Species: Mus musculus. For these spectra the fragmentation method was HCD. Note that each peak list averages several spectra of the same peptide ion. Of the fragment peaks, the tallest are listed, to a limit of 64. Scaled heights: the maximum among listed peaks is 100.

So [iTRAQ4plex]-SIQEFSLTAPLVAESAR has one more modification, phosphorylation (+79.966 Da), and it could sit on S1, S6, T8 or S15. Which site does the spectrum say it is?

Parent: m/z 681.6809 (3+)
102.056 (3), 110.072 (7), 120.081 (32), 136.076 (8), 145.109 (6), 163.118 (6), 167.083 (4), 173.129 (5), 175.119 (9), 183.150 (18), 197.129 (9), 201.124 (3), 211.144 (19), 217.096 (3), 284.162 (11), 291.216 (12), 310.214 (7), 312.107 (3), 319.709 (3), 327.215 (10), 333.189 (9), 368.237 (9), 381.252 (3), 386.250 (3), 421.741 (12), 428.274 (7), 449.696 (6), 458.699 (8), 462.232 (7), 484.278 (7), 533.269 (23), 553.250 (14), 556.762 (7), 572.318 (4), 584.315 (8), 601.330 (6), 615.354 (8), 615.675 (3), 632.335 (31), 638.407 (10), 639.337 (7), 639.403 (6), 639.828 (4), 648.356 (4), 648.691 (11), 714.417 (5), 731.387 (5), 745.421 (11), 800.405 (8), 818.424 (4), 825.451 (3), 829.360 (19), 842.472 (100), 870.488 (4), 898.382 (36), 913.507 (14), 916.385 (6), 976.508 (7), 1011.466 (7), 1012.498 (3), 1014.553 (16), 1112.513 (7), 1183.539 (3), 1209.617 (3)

So it is S1: [iTRAQ4plex]-S[Phospho]IQEFSLTAPLVAESAR. The modification must be on S1, not on S6, to fit b1 at 312.107, b3 at 553.250 and b5 at 829.360. The assignment to S1 agrees with b3 at 553.250, b5 at 829.360 and y10 at 1014.553, while the assignment to T8 does not. Fits S1, not S15: y5 at 533.269, y6 at 632.335 and y8 at 842.472.

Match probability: 99%
Fragment annotation: 842.472 (y8), 898.382 (b6-H2O), 120.081 (imm F), 632.335 (y6), 533.269 (y5), 211.144 (internal PL), 829.360 (b5), 183.150 (internal PL-CO), 1014.553 (y10), 913.507 (y9), 553.250 (b3), 421.741 (y8²⁺), 745.421 (y7), 327.215 (b2-H3PO4), 175.119 (y1), 333.189 (y3), 584.315 (b4-H3PO4), 1011.466 (b7-H2O), 1112.513 (b8-H2O), 310.214 (internal PLV), 462.232 (y4), 145.109 (tag ion), 916.385 (b6), 173.129 (internal SL-CO), 731.387 (b5-H3PO4), 818.424 (b6-H3PO4), 825.451 (y8-NH3), 312.107 (b1), 102.056 (imm E), 381.252 (internal APLV), 1183.539 (b9-H2O), 201.124 (internal SL)